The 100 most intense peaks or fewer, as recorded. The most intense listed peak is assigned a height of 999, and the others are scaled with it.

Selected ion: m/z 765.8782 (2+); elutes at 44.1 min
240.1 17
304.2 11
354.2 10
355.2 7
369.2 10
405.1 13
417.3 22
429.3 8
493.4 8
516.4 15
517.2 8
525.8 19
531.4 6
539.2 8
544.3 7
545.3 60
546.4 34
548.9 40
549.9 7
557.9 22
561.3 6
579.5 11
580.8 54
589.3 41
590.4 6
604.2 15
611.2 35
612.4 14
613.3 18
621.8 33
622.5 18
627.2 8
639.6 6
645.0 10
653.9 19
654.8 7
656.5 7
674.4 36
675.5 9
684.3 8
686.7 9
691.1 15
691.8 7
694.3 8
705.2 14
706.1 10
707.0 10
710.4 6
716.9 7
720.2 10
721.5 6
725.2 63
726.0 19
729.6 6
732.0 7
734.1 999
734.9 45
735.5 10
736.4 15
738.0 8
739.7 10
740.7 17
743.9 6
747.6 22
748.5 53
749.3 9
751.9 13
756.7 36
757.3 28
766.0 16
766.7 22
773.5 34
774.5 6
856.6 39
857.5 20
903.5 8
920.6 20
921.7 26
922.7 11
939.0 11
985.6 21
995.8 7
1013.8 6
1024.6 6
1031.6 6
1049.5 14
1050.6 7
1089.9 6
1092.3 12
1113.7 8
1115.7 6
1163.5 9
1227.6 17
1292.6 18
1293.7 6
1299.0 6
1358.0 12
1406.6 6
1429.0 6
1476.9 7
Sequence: [Gln->pyro-Glu]-QIEQEM[Oxidation]VEKLER
Confidence: confident
Modified residues: cyclisation to pyroglutamate on the N-terminus and oxidation on M6; Mass error: +1.5 ppm; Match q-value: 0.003; Protein match: DNA-directed RNA polymerase subunit beta (rpoB, A0A4Q0T5U3); Residues: 1061-1072; Observed mass: 1529.742 Da; Order taken from the database: Q1-E3, Q4-E5, L10-R12
Annotation: 417.3 -> y3, 545.3 -> y4, 674.4 -> y5, 773.5 -> y6, 589.3 -> y9^2, 611.2 -> b5, 557.9 -> b9^2, 612.4 -> b5 isotope, 675.5 -> y5 isotope, 774.5 -> y6 isotope

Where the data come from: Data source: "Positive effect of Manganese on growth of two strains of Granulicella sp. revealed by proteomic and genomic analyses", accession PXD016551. The sample under study is from Granulicella sp. The study tests how manganese, the trace element that best enhanced growth, changes the cytosolic proteome of two Acidobacteria strains (Granulicella sp. 5B5 and WH15) isolated from decaying wood. Cultures grown in PSYL5 medium with MnCl2 or without trace elements were harvested at day 4 in triplicate, and protein lanes were cut into gel slices for LC-MS/MS. Experimental condition: strain: WH15; genome: CP042596; material: cells (cytosolic protein extract); time: day 4 of growth; medium: PSYL5 medium. The peptides come from proteins digested with trypsin. Data were collected with CID fragmentation on LTQ Orbitrap Velos. MS2 resolution: low (0.5 m/z tolerance).